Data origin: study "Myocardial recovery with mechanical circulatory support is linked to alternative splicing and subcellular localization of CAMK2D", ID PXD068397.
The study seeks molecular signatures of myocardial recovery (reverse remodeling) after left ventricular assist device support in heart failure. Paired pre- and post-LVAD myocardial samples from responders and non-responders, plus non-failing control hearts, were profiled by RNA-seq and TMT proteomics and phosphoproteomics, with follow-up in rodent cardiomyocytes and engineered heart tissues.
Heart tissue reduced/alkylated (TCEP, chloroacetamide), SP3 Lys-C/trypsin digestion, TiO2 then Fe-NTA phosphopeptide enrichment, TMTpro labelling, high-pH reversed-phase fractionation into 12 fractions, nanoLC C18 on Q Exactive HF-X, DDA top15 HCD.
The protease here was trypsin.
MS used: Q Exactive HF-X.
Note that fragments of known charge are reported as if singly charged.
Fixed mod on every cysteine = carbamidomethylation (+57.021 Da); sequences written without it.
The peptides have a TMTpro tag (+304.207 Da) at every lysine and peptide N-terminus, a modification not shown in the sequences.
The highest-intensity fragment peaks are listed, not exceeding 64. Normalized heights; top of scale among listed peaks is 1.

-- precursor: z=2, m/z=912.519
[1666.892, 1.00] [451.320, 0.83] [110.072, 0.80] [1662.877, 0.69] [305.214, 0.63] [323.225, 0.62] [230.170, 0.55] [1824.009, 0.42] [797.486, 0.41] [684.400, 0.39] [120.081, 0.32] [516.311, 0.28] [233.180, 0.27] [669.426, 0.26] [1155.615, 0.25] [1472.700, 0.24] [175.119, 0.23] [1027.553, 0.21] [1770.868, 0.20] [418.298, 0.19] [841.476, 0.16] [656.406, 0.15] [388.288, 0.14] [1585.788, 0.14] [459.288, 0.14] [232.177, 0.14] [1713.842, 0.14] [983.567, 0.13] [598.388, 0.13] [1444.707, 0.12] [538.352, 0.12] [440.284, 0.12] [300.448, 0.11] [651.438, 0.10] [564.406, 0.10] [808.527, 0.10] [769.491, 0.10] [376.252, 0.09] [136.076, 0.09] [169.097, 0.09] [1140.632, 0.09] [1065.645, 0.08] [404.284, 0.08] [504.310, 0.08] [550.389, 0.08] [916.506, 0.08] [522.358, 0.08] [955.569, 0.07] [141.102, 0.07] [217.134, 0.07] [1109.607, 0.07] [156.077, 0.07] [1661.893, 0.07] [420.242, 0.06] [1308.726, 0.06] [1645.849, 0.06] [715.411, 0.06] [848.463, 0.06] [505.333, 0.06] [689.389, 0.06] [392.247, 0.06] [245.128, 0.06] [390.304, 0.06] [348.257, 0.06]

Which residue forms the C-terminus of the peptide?
Lysine, written K.

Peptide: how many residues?
The peptide has 12 residues.

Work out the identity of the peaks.
immonium F (120.081), whole tag (305.214), y1+ (451.320), b2+ (459.288), b3+ (516.311), y2+ (598.388), a5+ (656.406), y3+ (669.426), b5+ (684.400), a6+ (769.491), b6+ (797.486), y5+ (841.476), a7+ (955.569), b7+ (983.567), y6+ (1027.553), y7+ (1140.632), b9+ (1155.615), y9+ (1308.726)

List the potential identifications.
1. PGGPALWGDAFK (99%)

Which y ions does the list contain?
y1, y2, y3, y5, y6, y7 and y9.

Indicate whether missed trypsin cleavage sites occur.
No, none.

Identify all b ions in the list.
b2, b3, b5, b6, b7 and b9.